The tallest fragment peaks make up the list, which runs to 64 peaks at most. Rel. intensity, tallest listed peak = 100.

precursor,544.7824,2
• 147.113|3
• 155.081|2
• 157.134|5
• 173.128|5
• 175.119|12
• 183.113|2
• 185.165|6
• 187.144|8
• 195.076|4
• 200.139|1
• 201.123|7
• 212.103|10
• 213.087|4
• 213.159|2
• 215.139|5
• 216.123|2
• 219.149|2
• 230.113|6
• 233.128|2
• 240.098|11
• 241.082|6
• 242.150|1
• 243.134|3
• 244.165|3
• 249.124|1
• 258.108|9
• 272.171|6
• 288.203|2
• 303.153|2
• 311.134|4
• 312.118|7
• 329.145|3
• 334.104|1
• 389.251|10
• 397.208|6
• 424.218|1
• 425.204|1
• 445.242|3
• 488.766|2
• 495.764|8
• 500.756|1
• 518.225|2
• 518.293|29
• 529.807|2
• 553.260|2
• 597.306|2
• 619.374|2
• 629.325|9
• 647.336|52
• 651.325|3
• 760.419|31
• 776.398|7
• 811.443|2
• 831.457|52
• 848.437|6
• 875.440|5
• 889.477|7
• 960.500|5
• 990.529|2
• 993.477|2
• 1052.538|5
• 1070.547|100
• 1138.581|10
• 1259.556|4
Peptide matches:
- QEALEETLR, probability 0.99
Modifications: none
Formula: C45H77N13O18
Calculated monoisotopic mass: 1087.5510 Da
Bond coverage: 8 of 8
From protein: FERM domain-containing protein 4A (Frmd4a, Q8BIE6)
Protein positions: 380-388
Species: Mus musculus
Observed mass: 1087.550 Da
Peak identities:
• 147.113|3 (?)
• 155.081|2 (?)
• 157.134|5 (?)
• 173.128|5 (?)
• 175.119|12 (y1+)
• 183.113|2 (?)
• 185.165|6 (?)
• 187.144|8 (internal TL-CO)
• 195.076|4 (?)
• 200.139|1 (?)
• 201.123|7 (?)
• 212.103|10 (?)
• 213.087|4 (?)
• 213.159|2 (?)
• 215.139|5 (internal TL)
• 216.123|2 (?)
• 219.149|2 (?)
• 230.113|6 (a2+)
• 233.128|2 (?)
• 240.098|11 (b2-H2O+)
• 241.082|6 (b2-NH3+)
• 242.150|1 (?)
• 243.134|3 (internal LE)
• 244.165|3 (?)
• 249.124|1 (?)
• 258.108|9 (b2+)
• 272.171|6 (?)
• 288.203|2 (y2+)
• 303.153|2 (?)
• 311.134|4 (b3-H2O+)
• 312.118|7 (b3-NH3+)
• 329.145|3 (b3+)
• 334.104|1 (?)
• 389.251|10 (y3+)
• 397.208|6 (?)
• 424.218|1 (b4-H2O+)
• 425.204|1 (b4-NH3+)
• 445.242|3 (?)
• 488.766|2 (?)
• 495.764|8 (?)
• 500.756|1 (?)
• 518.225|2 (?)
• 518.293|29 (y4+)
• 529.807|2 (?)
• 553.260|2 (b5-H2O+)
• 597.306|2 (?)
• 619.374|2 (?)
• 629.325|9 (y5-H2O+)
• 647.336|52 (y5+)
• 651.325|3 (?)
• 760.419|31 (y6+)
• 776.398|7 (?)
• 811.443|2 (?)
• 831.457|52 (y7+)
• 848.437|6 (?)
• 875.440|5 (?)
• 889.477|7 (?)
• 960.500|5 (y8+)
• 990.529|2 (?)
• 993.477|2 (?)
• 1052.538|5 (?)
• 1070.547|100 (?)
• 1138.581|10 (?)
• 1259.556|4 (?)

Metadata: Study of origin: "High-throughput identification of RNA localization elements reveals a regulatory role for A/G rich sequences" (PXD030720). Sample organism: Mus musculus. Experimental condition: material: RNA pull-down eluate from differentiated neuronal cell lysate; extract: desthiobiotinylated RNA affinity purification. Peptides were generated by digestion with trypsin. Note that the instrument was Q Exactive HF. The software merged each recognised isotope cluster into one peak at charge 1.